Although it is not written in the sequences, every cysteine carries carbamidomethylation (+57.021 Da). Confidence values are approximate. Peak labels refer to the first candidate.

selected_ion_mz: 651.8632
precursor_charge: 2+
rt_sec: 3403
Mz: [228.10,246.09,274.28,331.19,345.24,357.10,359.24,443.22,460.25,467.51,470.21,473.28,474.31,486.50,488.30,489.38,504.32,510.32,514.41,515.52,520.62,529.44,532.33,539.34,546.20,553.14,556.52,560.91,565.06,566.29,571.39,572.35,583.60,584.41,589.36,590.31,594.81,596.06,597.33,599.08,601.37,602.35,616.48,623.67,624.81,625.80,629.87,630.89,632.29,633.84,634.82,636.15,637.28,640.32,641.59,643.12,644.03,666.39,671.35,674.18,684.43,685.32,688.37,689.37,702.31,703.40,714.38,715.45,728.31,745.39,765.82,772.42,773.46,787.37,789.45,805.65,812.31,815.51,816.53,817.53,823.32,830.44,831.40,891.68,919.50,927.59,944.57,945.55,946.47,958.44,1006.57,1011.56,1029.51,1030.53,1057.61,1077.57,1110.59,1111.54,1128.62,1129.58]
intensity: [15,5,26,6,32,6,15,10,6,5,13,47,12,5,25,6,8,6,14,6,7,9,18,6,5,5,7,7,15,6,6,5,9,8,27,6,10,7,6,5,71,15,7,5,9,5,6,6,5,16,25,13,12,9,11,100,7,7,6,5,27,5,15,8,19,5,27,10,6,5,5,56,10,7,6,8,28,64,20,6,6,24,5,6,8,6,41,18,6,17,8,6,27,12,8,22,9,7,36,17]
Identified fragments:
| m/z | ion |
|---|---|
| 274.28 | y2+ +VR |
| 345.24 | y3+ +A |
| 473.28 | y4+ +Q |
| 601.37 | y5+ +Q |
| 714.38 | y6+ +L |
| 815.51 | y7+ +T |
| 944.57 | y8+ +E |
| 1057.61 | y9+ +L |
| 529.44 | y9++ |
| 1128.62 | y10+ +A |
| 565.06 | y10++ |
| 246.09 | b3+ +SSA |
| 359.24 | b4+ +L |
| 488.30 | b5+ +E |
| 589.36 | b6+ +T |
| 702.31 | b7+ +L |
| 830.44 | b8+ +Q |
| 958.44 | b9+ +Q |
| 1029.51 | b10+ +A |
| 927.59 | y8-NH3+ |
| 228.10 | b3-H2O+ |
| 470.21 | b5-H2O+ |
| 684.43 | b7-H2O+ |
| 1011.56 | b10-H2O+ |
| 1110.59 | b11-H2O+ |
| 331.19 | a4+ |
| 460.25 | a5+ |
| 643.12 | prec-H2O++ |
| 474.31 | y4+ 13C |
| 489.38 | b5+ 13C |
| 590.31 | b6+ 13C |
| 602.35 | y5+ 13C |
| 685.32 | b7-H2O+ 13C |
| 703.40 | b7+ 13C |
| 715.45 | y6+ 13C |
| 816.53 | y7+ 13C |
| 831.40 | b8+ 13C |
| 945.55 | y8+ 13C |
| 1030.53 | b10+ 13C |
| 1129.58 | y10+ 13C |
Assignment: SSALETLQQAVR, probability 0.99
PTMs: none; Chemical formula: C54H95N17O20; Matched intensity: 61%; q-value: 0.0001; Measured neutral mass: 1301.712 Da; Order not shown by the fragments: V11-R12

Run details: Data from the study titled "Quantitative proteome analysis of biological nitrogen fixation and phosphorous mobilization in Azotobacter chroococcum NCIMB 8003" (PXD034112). The sample: organism: Azotobacter chroococcum; strain: NCIMB 8003; material: cells. For digestion, trypsin was used. The peptide ions were fragmented by CID; the mass spectrometer was Orbitrap Fusion. Expect fragment mass errors of up to 0.5 m/z.